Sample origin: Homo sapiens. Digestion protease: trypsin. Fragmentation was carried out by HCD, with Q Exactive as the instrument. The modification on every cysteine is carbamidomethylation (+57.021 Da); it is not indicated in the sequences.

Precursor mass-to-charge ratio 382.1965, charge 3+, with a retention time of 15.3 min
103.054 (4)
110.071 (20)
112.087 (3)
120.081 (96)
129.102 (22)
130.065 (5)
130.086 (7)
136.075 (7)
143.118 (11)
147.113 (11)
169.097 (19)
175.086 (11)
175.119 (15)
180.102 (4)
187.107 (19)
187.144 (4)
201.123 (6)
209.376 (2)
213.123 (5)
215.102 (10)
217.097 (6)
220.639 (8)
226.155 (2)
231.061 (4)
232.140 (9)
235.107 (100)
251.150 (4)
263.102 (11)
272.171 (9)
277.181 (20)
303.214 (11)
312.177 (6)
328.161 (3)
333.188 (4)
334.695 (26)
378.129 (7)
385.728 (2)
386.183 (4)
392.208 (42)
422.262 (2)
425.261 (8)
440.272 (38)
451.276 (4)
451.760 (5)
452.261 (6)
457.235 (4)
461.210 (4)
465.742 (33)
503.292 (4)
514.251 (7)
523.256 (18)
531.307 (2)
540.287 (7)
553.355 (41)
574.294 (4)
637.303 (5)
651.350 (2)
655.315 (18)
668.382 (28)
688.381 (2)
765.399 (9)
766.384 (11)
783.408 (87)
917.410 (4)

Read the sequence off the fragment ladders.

A precursor at m/z 382.1965 with charge 3+ means a neutral mass of 1143.568 Da.

We read the y series from the C-terminus, starting from water plus a proton (19.018):
y1 147.113: +128.095 = K
y2 303.214: +156.101 = R
y3 440.272: +137.058 = H
y4 553.355: +113.083 = L/I
y5 668.382: +115.027 = D
y6 783.408: +115.026 = D
Remainder from the last y ion to MH+: 361.17 = a gap of unknown composition

Together the steps give [361.17]DDLHRK, with each open stretch written as its mass. Each L may be isoleucine.

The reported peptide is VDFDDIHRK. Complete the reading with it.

VDF weighs 361.164, for the gap of 361.17.
Its calculated mass is 1143.567 Da, and the precursor gives 1143.568.

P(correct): 99%
Peak labels: 147.113 (y1), 303.214 (y2), 440.272 (y3), 220.639 (y3++), 553.355 (y4), 277.181 (y4++), 668.382 (y5), 334.695 (y5++), 783.408 (y6), 392.208 (y6++), 465.742 (y7++), 523.256 (y8++), 215.102 (b2), 129.102 (y1-H2O), 130.086 (y1-NH3), 422.262 (y3-H2O), 651.350 (y5-NH3), 765.399 (y6-H2O), 766.384 (y6-NH3), 514.251 (y8-H2O++), 187.107 (a2), 231.061 (DD internal), 235.107 (DF-CO internal), 251.150 (IH internal), 263.102 (DF internal), 378.129 (DFD internal), 110.071 (imm. H), 112.087 (imm. R-NH3), 120.081 (imm. F)